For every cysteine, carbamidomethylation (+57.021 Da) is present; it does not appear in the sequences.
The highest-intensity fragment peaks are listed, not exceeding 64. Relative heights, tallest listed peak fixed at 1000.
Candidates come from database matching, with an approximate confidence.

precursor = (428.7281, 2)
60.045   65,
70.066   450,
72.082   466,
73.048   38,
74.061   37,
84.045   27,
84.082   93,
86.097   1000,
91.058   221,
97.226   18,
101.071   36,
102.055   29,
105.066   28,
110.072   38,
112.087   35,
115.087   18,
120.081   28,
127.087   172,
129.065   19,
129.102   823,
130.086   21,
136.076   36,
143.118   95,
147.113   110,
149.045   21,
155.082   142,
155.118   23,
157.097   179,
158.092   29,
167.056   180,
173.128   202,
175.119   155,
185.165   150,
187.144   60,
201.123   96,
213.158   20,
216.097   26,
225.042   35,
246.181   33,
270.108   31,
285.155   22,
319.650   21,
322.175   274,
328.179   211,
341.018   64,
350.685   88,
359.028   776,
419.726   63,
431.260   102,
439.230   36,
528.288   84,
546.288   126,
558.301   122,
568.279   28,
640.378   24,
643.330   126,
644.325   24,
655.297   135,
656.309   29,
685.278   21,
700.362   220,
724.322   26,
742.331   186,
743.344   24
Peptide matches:
1. GVGPDGQVK (0.99)
Mods: none | Mass error: -3.9 ppm | Backbone bonds with an ion: 6 of 8 | Source protein: PQQ enzyme repeat domain protein (MXAN_3768, Q1D5X3) | Position in protein: 91-99 | Neutral mass: 855.442 Da | Order taken from the database: G1-V2, G6-Q7
What each peak is: [(147.113, "y1 +K"), (246.181, "y2 +V"), (431.260, "y4 +GQ"), (546.288, "y5 +D"), (322.175, "y6²⁺ +P"), (700.362, "y7 +G"), (350.685, "y7²⁺"), (157.097, "b2 +GV"), (130.086, "y1-NH3"), (129.102, "a2"), (419.726, "parent-H2O²⁺"), (270.108, "GPD internal"), (285.155, "GQV internal"), (70.066, "imm. P"), (72.082, "imm. V"), (84.045, "imm. Q-NH3"), (84.082, "imm. K-NH3"), (101.071, "imm. Q")]

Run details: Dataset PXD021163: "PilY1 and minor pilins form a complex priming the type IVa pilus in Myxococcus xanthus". Sample from Myxococcus xanthus DK 1622. Experimental condition: strain: DK1622 derivative. For digestion, trypsin was used. These spectra were measured on Q Exactive.